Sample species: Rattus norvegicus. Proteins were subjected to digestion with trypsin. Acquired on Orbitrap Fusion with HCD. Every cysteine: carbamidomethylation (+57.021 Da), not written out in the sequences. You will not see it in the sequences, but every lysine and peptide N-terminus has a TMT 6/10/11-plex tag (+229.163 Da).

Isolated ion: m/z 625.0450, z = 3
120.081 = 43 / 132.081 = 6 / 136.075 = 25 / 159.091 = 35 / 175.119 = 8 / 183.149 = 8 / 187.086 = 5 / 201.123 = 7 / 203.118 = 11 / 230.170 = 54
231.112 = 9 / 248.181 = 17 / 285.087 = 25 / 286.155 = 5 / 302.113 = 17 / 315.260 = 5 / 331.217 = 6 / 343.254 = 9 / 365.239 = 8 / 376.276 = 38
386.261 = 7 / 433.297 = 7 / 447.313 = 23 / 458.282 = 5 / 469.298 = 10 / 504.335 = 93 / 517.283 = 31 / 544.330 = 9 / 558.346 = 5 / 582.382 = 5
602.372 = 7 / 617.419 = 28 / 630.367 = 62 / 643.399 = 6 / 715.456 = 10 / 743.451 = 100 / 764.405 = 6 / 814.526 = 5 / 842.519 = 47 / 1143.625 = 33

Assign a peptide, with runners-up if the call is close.
TGELLVWDLLGAK
Match confidence: 0.99

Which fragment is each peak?
159.091 imm(W) | 230.170 cleaved tag | 286.155 internal VW | 302.113 internal WD | 331.217 b1 | 376.276 y1 | 447.313 y2 | 504.335 y3 | 517.283 b3 | 602.372 a4 | 617.419 y4 | 630.367 b4 | 715.456 a5 | 743.451 b5 | 814.526 a6 | 842.519 b6 | 1143.625 b8

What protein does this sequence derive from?
Neutral sphingomyelinase activation associated factor (Nsmaf, A0ABK0KZI8), residues 974 to 986.